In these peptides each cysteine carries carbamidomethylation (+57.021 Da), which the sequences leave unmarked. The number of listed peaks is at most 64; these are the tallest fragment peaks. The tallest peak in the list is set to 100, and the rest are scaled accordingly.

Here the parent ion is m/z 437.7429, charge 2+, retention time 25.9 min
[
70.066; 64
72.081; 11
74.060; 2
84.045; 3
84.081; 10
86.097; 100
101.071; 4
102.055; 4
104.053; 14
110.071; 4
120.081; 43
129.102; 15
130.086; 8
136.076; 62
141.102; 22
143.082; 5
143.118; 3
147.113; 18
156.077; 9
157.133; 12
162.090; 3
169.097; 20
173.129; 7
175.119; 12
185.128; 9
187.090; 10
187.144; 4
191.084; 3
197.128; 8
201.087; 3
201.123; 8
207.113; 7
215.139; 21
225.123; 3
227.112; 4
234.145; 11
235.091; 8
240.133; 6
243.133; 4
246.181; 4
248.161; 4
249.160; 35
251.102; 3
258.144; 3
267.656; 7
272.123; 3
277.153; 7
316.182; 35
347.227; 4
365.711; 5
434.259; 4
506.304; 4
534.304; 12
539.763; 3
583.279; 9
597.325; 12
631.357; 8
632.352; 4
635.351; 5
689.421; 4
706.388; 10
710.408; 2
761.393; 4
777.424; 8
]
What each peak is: y1 147.113, y2 234.145, y3 347.227, y4 434.259, y5 597.325, y6 710.408, b2 277.153, y1-H2O 129.102, y1-NH3 130.086, a2 249.160, imm. K-NH3 84.081, imm. L/I 86.097, imm. Y 136.076
Hits:
1) YLYSISK with an M+1 precursor (good)
Formula: C42H64N8O12
Calculated monoisotopic mass: 872.4644 Da
Precursor neutral mass: 873.471 Da (M+1 peak)
Order not shown by the fragments: none

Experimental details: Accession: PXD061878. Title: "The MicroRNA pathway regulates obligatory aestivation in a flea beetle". Material from Psylliodes chrysocephalus was analysed. Sample details: material: whole body, adult females (pool of 4). Proteins were cut into peptides with trypsin. MS/MS on Q Exactive, fragmentation by HCD.